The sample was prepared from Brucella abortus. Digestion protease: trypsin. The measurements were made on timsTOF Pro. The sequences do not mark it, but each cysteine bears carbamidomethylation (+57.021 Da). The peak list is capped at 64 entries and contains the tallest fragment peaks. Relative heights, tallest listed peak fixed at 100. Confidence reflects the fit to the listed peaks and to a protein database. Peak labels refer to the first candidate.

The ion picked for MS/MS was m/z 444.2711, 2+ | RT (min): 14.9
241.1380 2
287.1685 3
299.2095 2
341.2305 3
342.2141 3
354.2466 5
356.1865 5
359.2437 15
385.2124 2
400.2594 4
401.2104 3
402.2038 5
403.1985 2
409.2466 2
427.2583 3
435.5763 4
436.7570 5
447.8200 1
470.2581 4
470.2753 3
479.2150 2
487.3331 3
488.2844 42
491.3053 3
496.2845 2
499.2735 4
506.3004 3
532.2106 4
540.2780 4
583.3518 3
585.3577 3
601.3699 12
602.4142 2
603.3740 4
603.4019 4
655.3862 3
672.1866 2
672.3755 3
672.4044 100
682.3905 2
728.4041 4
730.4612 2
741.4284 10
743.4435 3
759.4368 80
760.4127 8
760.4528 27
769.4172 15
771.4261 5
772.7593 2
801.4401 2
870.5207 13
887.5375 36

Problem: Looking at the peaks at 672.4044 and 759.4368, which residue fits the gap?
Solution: The residue mass of serine (S) is 87.0320, which matches the gap of 87.0324.

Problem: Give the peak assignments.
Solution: 359.24 = y3 +IAR, 488.28 = y4 +E, 601.37 = y5 +L, 672.40 = y6 +A, 759.44 = y7 +S, 287.17 = b3 +KSA, 400.26 = b4 +L, 341.23 = y3-H2O, 342.21 = y3-NH3, 470.28 = y4-H2O, 583.35 = y5-H2O, 655.39 = y6-NH3, 741.43 = y7-H2O, 887.54 = precursor, 427.26 = int. ALEI

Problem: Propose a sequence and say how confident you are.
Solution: KSALEIAR, probability 99%

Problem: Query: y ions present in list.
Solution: y3, y4, y5, y6 and y7.

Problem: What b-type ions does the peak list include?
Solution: b3 and b4.

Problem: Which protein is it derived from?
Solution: MetC, cystathionine beta-lyase (metC, Q57E07), residues 258 to 265.

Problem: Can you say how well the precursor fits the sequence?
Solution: The calculated m/z is 444.2691, so the error is +4.5 ppm.